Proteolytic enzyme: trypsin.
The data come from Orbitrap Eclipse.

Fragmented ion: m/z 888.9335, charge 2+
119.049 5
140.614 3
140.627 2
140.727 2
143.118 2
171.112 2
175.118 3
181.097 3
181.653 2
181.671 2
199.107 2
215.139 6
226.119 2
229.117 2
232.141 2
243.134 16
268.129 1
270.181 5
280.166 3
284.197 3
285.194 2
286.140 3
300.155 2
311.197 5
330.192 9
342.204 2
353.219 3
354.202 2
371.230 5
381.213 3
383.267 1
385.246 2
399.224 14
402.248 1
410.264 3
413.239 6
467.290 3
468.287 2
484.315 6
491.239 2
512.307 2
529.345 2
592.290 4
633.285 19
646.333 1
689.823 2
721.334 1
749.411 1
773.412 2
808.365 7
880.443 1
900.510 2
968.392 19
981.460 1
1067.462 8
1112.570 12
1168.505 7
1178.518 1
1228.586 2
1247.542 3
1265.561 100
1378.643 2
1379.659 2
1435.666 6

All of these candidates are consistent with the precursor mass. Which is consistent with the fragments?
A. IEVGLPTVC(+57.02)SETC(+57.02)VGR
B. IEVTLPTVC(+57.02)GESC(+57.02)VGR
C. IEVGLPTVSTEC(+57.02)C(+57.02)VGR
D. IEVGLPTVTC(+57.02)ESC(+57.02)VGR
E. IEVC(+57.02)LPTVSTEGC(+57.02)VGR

The answer is A.

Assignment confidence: 99%
Ions assigned:
m/z 143.118: internal GL-CO
m/z 171.112: internal GL
m/z 175.118: y1
m/z 181.097: internal PT-H2O
m/z 199.107: internal PT
m/z 215.139: a2
m/z 229.117: internal EV
m/z 232.141: y2
m/z 243.134: b2
m/z 268.129: internal EVG-H2O
m/z 270.181: internal VGL
m/z 286.140: internal EVG
m/z 342.204: b3
m/z 371.230: a4
m/z 381.213: b4-H2O
m/z 399.224: b4
m/z 484.315: a5
m/z 491.239: y4
m/z 512.307: b5
m/z 592.290: y5
m/z 633.285: y11++
m/z 689.823: y12++
m/z 721.334: y6
m/z 808.365: y7
m/z 968.392: y8
m/z 1067.462: y9
m/z 1168.505: y10
m/z 1247.542: y11-H2O
m/z 1265.561: y11
m/z 1378.643: y12
m/z 1435.666: y13